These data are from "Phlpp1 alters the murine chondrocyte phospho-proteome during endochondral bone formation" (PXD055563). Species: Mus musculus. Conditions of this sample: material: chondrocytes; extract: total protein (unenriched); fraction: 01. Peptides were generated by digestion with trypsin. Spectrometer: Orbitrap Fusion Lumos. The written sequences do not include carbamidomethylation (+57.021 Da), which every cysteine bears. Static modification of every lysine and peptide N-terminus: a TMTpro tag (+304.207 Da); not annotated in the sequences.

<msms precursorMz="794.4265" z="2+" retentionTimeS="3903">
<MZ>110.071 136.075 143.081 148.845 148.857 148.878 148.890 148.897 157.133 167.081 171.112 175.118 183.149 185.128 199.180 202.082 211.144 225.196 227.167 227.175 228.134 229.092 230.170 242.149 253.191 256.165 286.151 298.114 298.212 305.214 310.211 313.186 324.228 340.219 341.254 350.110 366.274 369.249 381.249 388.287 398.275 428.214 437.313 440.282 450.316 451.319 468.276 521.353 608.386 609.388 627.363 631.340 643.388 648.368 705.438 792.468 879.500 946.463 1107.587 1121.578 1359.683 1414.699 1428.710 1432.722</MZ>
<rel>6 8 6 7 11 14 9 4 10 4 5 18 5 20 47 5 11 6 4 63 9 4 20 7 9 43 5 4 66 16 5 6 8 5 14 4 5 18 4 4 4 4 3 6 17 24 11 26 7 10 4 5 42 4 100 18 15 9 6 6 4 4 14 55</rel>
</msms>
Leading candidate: YYQADQLVQR - probable
PTMs: only the fixed ones
Calculated monoisotopic mass: 1586.8377 Da
Share of listed intensity explained: 12%
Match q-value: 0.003
Protein: Dystonin (Dst, Q91ZU6)
Protein's organism: Mus musculus
Stretches of unproven order: Q3-D5, Q6-Q9
Peak assignments:
y5+: 643.388
y1+: 175.118
whole tag: 305.214
b1+: 468.276
immonium Y: 136.075
a1+: 440.282
y2-NH3+: 286.151
b2+: 631.340